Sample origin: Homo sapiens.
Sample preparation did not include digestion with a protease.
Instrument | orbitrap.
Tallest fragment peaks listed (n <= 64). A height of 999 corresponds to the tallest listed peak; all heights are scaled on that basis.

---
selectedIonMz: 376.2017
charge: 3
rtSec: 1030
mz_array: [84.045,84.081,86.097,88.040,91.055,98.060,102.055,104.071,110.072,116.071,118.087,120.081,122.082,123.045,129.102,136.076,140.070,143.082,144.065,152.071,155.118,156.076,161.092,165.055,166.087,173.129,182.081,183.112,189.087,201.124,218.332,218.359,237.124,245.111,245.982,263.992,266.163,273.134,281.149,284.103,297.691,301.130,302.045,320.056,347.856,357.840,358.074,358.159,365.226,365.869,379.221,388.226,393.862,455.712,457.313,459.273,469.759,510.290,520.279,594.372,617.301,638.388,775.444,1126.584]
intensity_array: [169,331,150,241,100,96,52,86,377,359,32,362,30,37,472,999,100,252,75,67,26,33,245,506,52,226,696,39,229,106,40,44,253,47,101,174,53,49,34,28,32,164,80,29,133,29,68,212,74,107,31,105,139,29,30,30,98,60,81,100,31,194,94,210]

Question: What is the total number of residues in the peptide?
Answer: A total of 9 residues.

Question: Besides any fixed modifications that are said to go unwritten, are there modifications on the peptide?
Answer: Negative.

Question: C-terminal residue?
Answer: Y, tyrosine.

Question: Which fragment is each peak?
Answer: imm. K-17 84.081 | imm. H 110.072 | imm. Y 136.076 | a2 161.092 | y1 182.081 | b2 189.087 | b4^2 245.111 | y2 281.149 | y6-18^2 379.221 | y6^2 388.226 | internal KKTV 457.313 | y7^2 469.759 | y4 510.290 | y8^2 520.279 | b5 617.301 | y5 638.388 | y6 775.444 | parent 1126.584

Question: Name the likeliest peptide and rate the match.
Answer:
1. STYHKKTVY | 0.99

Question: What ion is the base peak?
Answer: m/z 136.076: imm. Y, the immonium ion of tyrosine.